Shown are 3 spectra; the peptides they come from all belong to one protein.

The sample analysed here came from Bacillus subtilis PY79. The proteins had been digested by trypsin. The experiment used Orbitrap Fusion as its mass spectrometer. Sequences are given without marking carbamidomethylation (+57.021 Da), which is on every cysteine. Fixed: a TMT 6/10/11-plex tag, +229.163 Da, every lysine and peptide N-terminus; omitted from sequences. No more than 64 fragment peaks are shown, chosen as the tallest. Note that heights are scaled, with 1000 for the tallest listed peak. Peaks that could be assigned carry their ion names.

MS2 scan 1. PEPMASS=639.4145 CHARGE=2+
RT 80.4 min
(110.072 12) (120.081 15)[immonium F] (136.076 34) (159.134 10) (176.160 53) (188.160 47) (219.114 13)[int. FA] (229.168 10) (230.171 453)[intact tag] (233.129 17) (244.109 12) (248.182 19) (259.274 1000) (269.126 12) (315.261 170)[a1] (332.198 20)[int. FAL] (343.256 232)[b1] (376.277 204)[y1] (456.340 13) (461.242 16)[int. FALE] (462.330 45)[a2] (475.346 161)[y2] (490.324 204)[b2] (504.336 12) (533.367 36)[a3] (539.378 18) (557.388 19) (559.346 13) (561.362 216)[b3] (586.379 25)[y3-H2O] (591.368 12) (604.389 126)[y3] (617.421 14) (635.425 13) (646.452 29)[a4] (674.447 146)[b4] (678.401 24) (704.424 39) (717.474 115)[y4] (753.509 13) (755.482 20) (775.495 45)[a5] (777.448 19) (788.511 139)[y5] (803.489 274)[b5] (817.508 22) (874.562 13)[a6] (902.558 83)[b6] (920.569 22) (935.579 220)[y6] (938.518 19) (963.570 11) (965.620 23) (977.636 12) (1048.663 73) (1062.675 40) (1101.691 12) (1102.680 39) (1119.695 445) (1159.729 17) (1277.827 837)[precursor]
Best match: LFALEVK (confidence 99%)
Apparently also in the isolation window: LLTM(+15.99)LYPYSTGGK (3+), giving b2 456.34, b3 557.39, y4 591.37, y5 678.40, b4 704.42, b5 817.51, y7 938.52

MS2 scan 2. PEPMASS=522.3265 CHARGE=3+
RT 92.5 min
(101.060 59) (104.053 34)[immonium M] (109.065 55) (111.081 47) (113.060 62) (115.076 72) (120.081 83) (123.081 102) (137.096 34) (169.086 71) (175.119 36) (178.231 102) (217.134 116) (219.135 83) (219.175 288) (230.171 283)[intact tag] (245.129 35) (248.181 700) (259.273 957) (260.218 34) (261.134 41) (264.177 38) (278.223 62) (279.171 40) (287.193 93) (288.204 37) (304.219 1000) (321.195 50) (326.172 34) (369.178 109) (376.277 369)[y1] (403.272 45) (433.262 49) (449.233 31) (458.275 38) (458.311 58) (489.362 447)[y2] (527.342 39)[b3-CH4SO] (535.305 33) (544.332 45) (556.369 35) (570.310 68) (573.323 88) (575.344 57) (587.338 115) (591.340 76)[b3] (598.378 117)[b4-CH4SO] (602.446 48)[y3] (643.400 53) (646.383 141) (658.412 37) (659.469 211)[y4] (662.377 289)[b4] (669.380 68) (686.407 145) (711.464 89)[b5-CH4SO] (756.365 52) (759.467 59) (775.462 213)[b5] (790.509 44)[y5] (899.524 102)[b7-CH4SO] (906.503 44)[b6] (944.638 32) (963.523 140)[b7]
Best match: M(+15.99)ITAIMGILK (confidence 90%)

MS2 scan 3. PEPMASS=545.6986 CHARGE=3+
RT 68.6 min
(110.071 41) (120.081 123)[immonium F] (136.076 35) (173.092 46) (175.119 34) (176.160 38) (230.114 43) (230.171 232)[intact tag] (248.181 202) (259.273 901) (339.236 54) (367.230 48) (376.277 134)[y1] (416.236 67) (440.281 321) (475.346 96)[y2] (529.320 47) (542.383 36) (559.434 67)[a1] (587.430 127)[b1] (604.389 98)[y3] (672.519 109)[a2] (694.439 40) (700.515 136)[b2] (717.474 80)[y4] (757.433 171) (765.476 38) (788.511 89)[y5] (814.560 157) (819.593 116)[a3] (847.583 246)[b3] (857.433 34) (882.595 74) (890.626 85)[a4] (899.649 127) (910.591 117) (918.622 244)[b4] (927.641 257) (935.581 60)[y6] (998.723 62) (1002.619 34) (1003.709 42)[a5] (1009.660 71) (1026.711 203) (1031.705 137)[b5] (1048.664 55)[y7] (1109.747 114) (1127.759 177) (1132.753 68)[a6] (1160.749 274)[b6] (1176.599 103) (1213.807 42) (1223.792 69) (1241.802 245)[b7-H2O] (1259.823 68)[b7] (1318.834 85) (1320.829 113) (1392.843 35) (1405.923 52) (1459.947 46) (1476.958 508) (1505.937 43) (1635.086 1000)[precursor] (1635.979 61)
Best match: KLFALEVK (confidence 99%)

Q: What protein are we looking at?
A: Surfactin synthase subunit 1 (srfAA, P27206).